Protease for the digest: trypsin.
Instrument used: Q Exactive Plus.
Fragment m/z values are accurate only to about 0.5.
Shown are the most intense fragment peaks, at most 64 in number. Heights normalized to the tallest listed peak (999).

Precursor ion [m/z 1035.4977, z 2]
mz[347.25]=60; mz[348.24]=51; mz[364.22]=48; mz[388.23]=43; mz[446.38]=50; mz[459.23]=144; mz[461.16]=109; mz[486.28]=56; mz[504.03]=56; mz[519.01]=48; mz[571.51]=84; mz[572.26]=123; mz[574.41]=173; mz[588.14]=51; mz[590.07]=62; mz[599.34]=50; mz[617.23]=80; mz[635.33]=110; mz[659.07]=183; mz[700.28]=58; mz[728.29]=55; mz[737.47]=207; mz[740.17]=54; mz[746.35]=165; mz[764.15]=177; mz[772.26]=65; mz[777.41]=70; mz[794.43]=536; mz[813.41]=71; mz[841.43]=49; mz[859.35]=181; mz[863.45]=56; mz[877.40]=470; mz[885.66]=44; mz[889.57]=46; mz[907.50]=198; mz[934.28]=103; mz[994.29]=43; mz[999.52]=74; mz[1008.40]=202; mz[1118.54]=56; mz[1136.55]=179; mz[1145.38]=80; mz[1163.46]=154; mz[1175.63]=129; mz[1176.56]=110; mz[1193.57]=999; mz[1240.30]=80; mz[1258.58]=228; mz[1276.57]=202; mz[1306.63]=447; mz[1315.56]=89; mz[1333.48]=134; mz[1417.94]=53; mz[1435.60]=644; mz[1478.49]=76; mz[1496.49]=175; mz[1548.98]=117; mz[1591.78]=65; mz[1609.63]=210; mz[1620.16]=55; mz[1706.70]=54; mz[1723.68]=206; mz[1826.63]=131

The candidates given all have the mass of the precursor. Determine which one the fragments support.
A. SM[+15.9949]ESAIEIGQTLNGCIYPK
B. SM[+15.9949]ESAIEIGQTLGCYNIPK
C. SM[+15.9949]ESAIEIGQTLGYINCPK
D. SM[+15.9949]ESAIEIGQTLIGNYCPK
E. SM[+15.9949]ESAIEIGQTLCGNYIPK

SM[+15.9949]ESAIEIGQTLGYINCPK, option C. The counts of b and y ions that match are 18 for A, 20 for B, 26 for C, 20 for D and 18 for E.

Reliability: 0.99
Ion assignments: 1193.57 (y11); 1435.60 (y13); 794.43 (y7); 877.40 (b8); 1306.63 (y12); 1258.58 (b12-H2O); 1609.63 (b15); 737.47 (y6); 1723.68 (b16); 1276.57 (b12); 1008.40 (y9); 907.50 (y8); 859.35 (b8-H2O); 1136.55 (y10); 764.15 (b7); 1496.49 (b14); 574.41 (y5); 746.35 (b7-H2O); 1163.46 (b11); 1333.48 (b13); 1826.63 (b17); 1175.63 (y11-H2O); 1548.98 (y14); 635.33 (b6); 1176.56 (y11-H2O iso1); 461.16 (y4); 934.28 (b9); 1315.56 (b13-H2O); 1145.38 (b11-H2O); 617.23 (b6-H2O); 1478.49 (b14-H2O); 777.41 (y7-NH3); 1591.78 (b15-H2O); 347.25 (y3); 504.03 (b5-H2O); 1118.54 (y10-H2O); 364.22 (b3); 889.57 (y8-H2O)